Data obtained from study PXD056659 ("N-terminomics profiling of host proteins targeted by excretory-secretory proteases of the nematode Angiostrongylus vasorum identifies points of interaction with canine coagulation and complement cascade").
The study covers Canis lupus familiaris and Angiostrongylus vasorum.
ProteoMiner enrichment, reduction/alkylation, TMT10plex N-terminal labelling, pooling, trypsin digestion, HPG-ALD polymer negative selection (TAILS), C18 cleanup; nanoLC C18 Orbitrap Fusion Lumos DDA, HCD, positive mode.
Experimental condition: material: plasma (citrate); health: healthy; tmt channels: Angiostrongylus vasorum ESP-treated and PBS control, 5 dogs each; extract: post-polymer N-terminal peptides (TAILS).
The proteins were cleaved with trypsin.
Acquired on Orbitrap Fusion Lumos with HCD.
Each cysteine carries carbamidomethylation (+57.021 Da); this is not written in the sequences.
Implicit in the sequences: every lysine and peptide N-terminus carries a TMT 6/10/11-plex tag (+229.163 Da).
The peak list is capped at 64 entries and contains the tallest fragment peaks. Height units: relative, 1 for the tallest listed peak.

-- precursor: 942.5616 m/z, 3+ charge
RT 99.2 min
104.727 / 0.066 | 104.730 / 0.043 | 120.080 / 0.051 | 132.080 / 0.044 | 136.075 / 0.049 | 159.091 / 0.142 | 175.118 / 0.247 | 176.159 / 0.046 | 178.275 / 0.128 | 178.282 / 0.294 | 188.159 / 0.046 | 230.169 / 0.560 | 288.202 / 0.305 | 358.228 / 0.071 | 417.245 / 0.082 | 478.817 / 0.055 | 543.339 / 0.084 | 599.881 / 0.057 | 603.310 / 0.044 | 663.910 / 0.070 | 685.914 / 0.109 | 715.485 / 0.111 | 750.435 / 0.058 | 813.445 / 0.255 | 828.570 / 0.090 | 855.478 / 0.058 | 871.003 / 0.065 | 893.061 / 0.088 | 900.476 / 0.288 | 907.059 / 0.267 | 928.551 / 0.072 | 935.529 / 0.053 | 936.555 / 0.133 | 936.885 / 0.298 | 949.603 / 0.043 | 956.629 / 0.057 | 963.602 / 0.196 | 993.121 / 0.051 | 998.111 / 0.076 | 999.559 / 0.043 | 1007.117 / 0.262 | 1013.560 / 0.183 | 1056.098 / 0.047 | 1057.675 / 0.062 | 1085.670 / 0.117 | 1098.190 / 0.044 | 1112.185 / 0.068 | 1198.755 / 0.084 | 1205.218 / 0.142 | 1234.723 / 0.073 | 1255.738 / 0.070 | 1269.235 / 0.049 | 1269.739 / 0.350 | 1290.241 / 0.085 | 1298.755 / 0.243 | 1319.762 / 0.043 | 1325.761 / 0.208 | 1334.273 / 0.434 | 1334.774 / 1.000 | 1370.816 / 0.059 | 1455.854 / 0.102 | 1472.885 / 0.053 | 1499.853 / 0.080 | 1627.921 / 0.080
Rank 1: QKLQELQEKLSPLGEELR
Confidence: very strong
Molecular formula: C117[13C]12H220N29[15N]3O37 | Precursor error: -0.0 ppm | Share of listed intensity explained: 61% | Bond coverage: 15 of 17 | Protein match: Apolipoprotein A-I (APOA1, A0A8C0Q1U9) | Observed mass: 2824.663 Da | Residues whose order the peaks leave open: P12-L13, G14-E15
Labelled peaks:
175.118: y1
288.202: y2
417.245: y3
603.310: y5
813.445: y7
900.476: y8
1013.560: y9
1370.816: y10
685.914: y10++
1499.853: y11
750.435: y11++
1627.921: y12
871.003: y13++
935.529: y14++
999.559: y15++
1056.098: y16++
1234.723: y17++
358.228: b1
715.485: b2
828.570: b3
956.629: b4
478.817: b4++
1085.670: b5
543.339: b5++
1198.755: b6
599.881: b6++
663.910: b7++
1455.854: b8
907.059: b9++
963.602: b10++
1007.117: b11++
1112.185: b13++
1205.218: b15++
1269.739: b16++
998.111: b11-H2O++
1057.675: a5
936.555: precursor-H2O+++
936.885: precursor-NH3+++
230.169: tag ion